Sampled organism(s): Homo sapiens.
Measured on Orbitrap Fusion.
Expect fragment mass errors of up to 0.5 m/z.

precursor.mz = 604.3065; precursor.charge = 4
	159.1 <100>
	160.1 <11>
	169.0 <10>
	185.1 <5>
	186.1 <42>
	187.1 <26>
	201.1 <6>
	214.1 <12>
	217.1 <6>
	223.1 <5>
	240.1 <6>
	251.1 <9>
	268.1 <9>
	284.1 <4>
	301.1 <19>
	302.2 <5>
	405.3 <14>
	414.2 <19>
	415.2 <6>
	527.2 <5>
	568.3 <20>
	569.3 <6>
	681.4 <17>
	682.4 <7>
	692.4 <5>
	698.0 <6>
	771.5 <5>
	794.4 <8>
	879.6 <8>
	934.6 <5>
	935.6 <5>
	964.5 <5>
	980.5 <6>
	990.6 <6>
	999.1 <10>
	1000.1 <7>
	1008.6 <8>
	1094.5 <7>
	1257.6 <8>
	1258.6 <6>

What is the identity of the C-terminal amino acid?
Lysine, K.

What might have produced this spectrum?
SVNVEQTDFHYNWLIYHLK(+8.01)
Assignment confidence: 0.99

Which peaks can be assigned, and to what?
W immonium (159.1); b2-H2O (169.0); y2-NH3 (251.1); y2 (268.1); b3-NH3 (284.1); b3 (301.1); y3 (405.3); y4 (568.3); y4 isotope (569.3); y5 (681.4); y5 isotope (682.4); y10++ (698.0); y11++ (771.5); y6 (794.4); y13++ (879.6); y14-H2O++ (934.6); y7 (980.5); y15-H2O++ (999.1); y8 (1094.5); y9 (1257.6); y9 isotope (1258.6)

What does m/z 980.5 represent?
Ion y7 is the peak at m/z 980.5: the last 7 residues (WLIYHLK), charge 1+.

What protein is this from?
ATP-dependent DNA/RNA helicase DHX36 (DHX36, Q9H2U1), residues 873 to 891.

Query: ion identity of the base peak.
The peak at m/z 159.1 is assigned to W immonium, which represents the immonium ion of tryptophan.